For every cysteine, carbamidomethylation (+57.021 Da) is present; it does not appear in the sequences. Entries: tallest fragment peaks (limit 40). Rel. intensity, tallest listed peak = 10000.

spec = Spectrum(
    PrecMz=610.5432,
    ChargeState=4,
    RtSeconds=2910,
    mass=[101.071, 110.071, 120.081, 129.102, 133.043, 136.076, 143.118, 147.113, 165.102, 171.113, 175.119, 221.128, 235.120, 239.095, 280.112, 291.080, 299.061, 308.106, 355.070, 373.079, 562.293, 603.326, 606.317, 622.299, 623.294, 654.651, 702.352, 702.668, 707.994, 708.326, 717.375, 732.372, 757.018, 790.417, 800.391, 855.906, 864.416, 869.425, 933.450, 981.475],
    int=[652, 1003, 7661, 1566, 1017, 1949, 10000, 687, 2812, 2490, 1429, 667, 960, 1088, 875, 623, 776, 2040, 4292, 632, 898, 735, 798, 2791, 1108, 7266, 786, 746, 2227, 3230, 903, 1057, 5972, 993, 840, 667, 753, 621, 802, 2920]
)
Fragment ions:
imm. Q: 101.071
imm. H: 110.071
imm. F: 120.081
imm. C(cam): 133.043
a2: 143.118
b2: 171.113
internal PH: 235.120
internal FC-CO: 280.112
internal FC: 308.106
y14^3+: 622.299
y15^3+: 654.651
y16^3+: 707.994
y16^3+ iso1: 708.326
y5: 717.375
y17^3+: 757.018
y12^2+: 800.391
y13-NH3^2+: 855.906
y13^2+: 864.416
y15^2+: 981.475
Proposed peptide: GLFCPHQKLSQCHELWERN, 90%
Formula: C106H159N33O30S2
Theoretical neutral mass: 2438.1372 Da
Precursor mass error: +2.7 ppm
Intensity explained: 68%
Neutral mass: 2438.144 Da
Order taken from the database: G1-L2, K8-E14, L15-N19

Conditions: Taxonomy: Homo sapiens. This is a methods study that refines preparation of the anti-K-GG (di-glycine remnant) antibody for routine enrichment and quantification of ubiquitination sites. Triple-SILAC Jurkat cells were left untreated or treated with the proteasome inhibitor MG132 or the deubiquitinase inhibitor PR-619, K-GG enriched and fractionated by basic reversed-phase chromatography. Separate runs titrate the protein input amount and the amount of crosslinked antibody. Sample details: extract: K-GG peptide immunoprecipitation; dose: 10 mg protein input. Note that fragmentation was by HCD.